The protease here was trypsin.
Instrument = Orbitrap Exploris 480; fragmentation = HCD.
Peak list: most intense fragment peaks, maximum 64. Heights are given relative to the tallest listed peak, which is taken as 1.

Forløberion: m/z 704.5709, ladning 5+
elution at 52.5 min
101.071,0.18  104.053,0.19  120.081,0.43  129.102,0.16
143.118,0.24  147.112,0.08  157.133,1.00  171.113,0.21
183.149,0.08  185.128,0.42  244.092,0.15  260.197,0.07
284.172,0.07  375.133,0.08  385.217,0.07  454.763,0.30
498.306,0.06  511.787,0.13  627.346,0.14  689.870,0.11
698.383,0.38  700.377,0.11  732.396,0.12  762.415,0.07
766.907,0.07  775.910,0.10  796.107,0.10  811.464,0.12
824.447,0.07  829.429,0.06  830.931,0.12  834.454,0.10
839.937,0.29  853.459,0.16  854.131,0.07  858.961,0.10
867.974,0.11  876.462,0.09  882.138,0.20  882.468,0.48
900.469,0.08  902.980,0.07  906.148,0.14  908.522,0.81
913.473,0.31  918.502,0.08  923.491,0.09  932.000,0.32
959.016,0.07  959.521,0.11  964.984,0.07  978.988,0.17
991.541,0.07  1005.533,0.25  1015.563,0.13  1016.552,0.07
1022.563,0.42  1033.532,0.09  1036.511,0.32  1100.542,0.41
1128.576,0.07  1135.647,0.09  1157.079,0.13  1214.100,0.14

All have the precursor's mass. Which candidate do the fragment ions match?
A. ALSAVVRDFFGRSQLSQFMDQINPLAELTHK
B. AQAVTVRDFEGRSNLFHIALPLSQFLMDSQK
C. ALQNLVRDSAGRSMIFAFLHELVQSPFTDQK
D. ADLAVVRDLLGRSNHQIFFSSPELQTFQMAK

Option A. Counting the matched b and y ions gives 21 for A, 2 for B, 2 for C and 1 for D.

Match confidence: very strong, 99%
Labelled peaks: y1 147.112; y2 284.172; y3 385.217; y4 498.306; y5 627.346; y6 698.383; y7 811.464; y8 908.522; y8^2 454.763; y9 1022.563; y9^2 511.787; y10 1135.647; y12^2 689.870; y19^2 1100.542; b2 185.128; b9 959.521; b15^2 824.447; b16^2 867.974; b17^2 932.000; b18^2 1005.533; b20^2 1128.576; y1-18 129.102; b16-18^2 858.961; b17-17^2 923.491; a2 157.133; internal-AV-28 143.118; internal-AV 171.113; internal-DQ 244.092; internal-MDQ 375.133; immonium Q 101.071; immonium M 104.053; immonium F 120.081